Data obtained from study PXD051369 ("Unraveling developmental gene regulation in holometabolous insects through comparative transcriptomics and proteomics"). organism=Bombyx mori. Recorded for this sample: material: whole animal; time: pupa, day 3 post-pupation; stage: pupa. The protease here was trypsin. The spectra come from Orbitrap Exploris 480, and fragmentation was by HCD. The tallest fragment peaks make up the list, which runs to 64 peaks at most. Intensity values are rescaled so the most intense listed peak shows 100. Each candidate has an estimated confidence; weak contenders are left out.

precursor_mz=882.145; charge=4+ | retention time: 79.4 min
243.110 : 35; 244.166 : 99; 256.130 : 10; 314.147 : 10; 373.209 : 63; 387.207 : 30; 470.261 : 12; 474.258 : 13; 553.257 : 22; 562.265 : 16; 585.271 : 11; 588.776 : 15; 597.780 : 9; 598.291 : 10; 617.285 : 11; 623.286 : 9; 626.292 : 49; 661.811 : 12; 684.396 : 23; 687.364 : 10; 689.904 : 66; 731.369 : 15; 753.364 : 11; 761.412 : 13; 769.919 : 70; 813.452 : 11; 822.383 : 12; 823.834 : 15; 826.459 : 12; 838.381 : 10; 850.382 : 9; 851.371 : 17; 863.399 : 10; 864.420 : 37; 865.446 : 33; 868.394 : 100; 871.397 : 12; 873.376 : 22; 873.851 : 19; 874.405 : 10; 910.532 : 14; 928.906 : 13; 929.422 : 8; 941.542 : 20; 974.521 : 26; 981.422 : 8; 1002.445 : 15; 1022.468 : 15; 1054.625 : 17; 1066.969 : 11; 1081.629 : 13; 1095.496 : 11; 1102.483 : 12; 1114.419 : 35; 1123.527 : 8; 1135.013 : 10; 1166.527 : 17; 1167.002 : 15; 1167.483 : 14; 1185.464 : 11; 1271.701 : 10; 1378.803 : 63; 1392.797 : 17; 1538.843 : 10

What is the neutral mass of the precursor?
Subtract 1.00728 from the m/z and multiply the result by 4: 3524.551 Da.

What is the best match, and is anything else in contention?
NQADRPADPGTAGAAEFDFC[+57.0215]GC[+57.0215]GWPHHM[+15.9949]LVPK (firm)

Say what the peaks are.
b2 (243.110), y2 (244.166), int(PGT) (256.130), b3 (314.147), b11-H2O++ (553.257), b11++ (562.265), b5 (585.271), b12-H2O++ (588.776), b12++ (597.780), b13-H2O++ (617.285), b13++ (626.292), b14++ (661.811), int(PHHM[+15.9949]LV) (731.369), b7 (753.364), b8-H2O (850.382), b8-NH3 (851.371), b8 (868.394), y14++ (871.397), y8-CH4SO (910.532), y15++ (928.906), y8 (974.521), y16++ (1002.445), b10 (1022.468), y17++ (1066.969), y18++ (1102.483), b11 (1123.527), y20++ (1166.527)
Likely also present: ILC[+57.0215]PNLIKEPITPEK/2 at m/z 883.00, with y3 (373.209), b3 (387.207), y4 (474.258), y6 (684.396), y9 (1054.625), y12 (1378.803), b12 (1392.797)